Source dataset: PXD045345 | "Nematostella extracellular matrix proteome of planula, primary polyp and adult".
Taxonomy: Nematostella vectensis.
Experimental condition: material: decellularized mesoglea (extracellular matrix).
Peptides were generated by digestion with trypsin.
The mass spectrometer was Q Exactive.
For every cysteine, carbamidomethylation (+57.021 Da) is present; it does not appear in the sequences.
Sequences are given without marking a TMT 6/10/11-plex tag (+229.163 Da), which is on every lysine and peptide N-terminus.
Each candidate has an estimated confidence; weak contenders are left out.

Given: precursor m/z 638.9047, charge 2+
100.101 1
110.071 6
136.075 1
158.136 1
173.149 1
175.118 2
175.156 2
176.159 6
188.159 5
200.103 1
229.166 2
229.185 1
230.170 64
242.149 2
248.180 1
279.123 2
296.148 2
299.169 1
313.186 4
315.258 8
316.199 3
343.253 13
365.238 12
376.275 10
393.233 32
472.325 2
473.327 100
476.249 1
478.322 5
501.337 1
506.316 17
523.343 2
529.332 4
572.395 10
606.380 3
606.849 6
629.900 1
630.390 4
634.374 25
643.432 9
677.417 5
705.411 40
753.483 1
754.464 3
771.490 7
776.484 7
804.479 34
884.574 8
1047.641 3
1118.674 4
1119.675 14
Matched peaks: 136.075 [immonium Y], 200.103 [internal QA], 230.170 [cleaved tag], 242.149 [internal LQ], 299.169 [internal QAV], 313.186 [internal LQA], 365.238 [a1], 376.275 [y1], 393.233 [b1], 473.327 [y2], 478.322 [a2], 506.316 [b2], 572.395 [y3], 606.380 [a3], 629.900 [p-H2O²⁺], 630.390 [p-NH3²⁺], 634.374 [b3], 643.432 [y4], 677.417 [a4], 705.411 [b4], 754.464 [y5-NH3], 771.490 [y5], 776.484 [a5], 804.479 [b5], 884.574 [y6]
Interpretation: YLQAVPK
Match confidence: confident
Not ruled out: none in contention
Modified residues: only the fixed ones | Molecular formula: C55[13C]8H103N11[15N]2O14 | Calculated mass: 1275.7957 Da | Precursor error: -0.6 ppm | Share of listed intensity explained: 81% | Cleavages seen: 6 of 6 | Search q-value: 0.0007 | Taxon: Nematostella vectensis | Observed mass: 1275.795 Da | Order not fixed by the main ion series: none